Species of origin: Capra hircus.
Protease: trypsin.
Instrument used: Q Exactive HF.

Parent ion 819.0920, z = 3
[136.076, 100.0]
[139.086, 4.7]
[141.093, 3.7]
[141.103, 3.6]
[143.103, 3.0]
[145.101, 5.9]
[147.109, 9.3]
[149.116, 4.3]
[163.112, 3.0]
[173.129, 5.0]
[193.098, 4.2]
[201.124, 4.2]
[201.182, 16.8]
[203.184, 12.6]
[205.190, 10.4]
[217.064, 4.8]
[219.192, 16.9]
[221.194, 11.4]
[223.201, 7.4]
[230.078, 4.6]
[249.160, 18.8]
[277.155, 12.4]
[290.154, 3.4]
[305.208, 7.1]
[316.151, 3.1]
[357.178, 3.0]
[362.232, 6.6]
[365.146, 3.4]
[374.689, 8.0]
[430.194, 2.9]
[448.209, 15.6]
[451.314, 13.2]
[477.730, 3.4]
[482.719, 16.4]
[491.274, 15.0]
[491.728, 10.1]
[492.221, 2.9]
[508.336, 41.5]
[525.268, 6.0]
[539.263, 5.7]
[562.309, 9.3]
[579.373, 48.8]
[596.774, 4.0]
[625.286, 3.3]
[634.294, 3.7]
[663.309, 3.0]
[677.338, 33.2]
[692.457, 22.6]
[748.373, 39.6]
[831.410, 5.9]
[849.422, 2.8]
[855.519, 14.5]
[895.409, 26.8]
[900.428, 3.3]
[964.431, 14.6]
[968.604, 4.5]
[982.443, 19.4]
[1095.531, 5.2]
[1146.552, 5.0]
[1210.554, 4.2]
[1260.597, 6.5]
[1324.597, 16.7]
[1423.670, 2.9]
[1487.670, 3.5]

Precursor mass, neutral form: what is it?
By the relation M = (m/z − 1.00728) × 3, M is 2454.254 Da.

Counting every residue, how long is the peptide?
Peptide length = 18 residues.

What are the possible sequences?
1. (itraq8)-GEADAM(ox)SLDGGYLYIAGK(itraq8) (0.99)

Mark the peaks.
451.314 -> y1 +K(itraq8) | 508.336 -> y2 +G | 579.373 -> y3 +A | 692.457 -> y4 +I | 855.519 -> y5 +Y | 968.604 -> y6 +L | 362.232 -> b1 +(itraq8)-G | 491.274 -> b2 +E | 562.309 -> b3 +A | 677.338 -> b4 +D | 748.373 -> b5 +A | 895.409 -> b6 +M(ox) | 982.443 -> b7 +S | 1095.531 -> b8 +L | 1210.554 -> b9 +D | 1324.597 -> b11 +GG | 831.410 -> b6-CH4SO | 964.431 -> b7-H2O | 1146.552 -> b9-CH4SO | 1260.597 -> b11-CH4SO | 173.129 -> int. SL-CO | 201.124 -> int. SL | 230.078 -> int. DGG | 249.160 -> int. YL-CO | 277.155 -> int. YL | 316.151 -> int. SLD | 136.076 -> imm Y

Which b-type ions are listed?
b1, b2, b3, b4, b5, b6, b7, b8, b9 and b11.

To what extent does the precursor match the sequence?
The deviation from the calculated m/z of 819.0927 is -0.8 ppm.

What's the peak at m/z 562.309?
It is b3 at m/z 562.309: the first 3 residues (GEA), charge 1+.

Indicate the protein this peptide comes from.
Serotransferrin (TF, Q29443, Bos taurus), residues 406 to 423; number of other genes with the same peptide: 3.